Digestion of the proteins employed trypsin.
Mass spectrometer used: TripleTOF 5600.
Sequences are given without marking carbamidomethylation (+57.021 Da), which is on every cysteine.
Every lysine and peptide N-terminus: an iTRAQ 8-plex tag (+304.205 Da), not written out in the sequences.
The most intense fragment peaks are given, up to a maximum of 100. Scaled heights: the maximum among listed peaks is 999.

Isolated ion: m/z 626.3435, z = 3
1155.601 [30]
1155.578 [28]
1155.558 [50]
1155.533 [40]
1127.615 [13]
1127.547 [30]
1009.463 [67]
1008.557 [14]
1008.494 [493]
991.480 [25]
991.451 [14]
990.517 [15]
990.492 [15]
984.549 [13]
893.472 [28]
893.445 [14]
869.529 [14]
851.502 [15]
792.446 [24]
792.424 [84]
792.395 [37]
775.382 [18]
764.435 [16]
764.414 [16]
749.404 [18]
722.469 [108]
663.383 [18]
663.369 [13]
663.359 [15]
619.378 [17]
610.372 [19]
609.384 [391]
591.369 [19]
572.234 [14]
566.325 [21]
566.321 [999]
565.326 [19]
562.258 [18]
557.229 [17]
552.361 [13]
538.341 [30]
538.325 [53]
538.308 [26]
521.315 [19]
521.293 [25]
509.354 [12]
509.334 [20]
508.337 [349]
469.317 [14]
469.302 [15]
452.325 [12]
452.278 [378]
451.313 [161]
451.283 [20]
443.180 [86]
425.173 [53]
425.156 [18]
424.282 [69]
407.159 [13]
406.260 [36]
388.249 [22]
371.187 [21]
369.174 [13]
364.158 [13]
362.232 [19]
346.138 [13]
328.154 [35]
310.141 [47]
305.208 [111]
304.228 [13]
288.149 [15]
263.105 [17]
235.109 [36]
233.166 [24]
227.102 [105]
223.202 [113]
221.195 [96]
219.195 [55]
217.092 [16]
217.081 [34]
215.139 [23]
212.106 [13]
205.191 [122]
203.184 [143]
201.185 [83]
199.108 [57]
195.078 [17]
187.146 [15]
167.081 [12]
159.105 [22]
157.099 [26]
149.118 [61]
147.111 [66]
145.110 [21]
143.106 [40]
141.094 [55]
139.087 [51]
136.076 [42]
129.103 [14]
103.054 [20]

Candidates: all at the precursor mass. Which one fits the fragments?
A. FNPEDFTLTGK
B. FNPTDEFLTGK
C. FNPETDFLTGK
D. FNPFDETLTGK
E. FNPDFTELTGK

(C)

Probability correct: 99%
Fragment matches: a1 424.282, y1 451.313, b1 452.278, y2 508.337, a2 538.325, b2 566.325, y3-H2O 591.369, y3 609.384, b3 663.383, y4 722.469, b4-NH3 775.382, b4 792.424, y5 869.529, b5 893.472, y6 984.549, b6-H2O 990.492, b6-NH3 991.480, b6 1008.494, b7 1155.558